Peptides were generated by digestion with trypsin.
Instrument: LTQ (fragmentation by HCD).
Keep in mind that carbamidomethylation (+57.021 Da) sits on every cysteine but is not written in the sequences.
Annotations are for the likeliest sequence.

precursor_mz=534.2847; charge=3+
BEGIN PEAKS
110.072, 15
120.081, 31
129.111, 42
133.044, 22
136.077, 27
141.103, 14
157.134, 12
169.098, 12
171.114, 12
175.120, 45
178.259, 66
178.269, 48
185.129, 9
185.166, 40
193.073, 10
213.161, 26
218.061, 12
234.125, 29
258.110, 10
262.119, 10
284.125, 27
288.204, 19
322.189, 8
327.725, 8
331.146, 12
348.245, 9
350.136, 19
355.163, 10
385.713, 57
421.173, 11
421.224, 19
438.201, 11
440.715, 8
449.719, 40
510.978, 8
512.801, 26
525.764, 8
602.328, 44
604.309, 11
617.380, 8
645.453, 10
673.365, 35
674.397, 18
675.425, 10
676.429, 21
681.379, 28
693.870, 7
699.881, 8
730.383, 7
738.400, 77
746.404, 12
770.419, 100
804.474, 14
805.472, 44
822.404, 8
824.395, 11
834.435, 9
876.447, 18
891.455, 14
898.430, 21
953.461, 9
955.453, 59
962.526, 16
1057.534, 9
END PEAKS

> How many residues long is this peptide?
Residue count: 15.

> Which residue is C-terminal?
Arginine (R).

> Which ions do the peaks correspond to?
y7 = 770.419, y7++ = 385.713, y1 = 175.120, y5 = 602.328, a2 = 185.166, y6 = 673.365, internal PAD = 284.125, Imm-Y = 136.077, b2 = 213.161, y2 = 288.204, y12-H2O++ = 604.309, internal ADA = 258.110, internal PADA = 355.163, y10 = 1057.534, b7 = 730.383

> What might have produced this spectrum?
  VLYPADATPAGQELR 0.99
Likely co-fragmented peptide: LGCGFIM(ox)VR, 2+, precursor 534.77. Ions: b2 = 171.114, b3 = 331.146, y3 = 421.224, y5 = 681.379, y6 = 738.400, y7 = 898.430, y8 = 955.453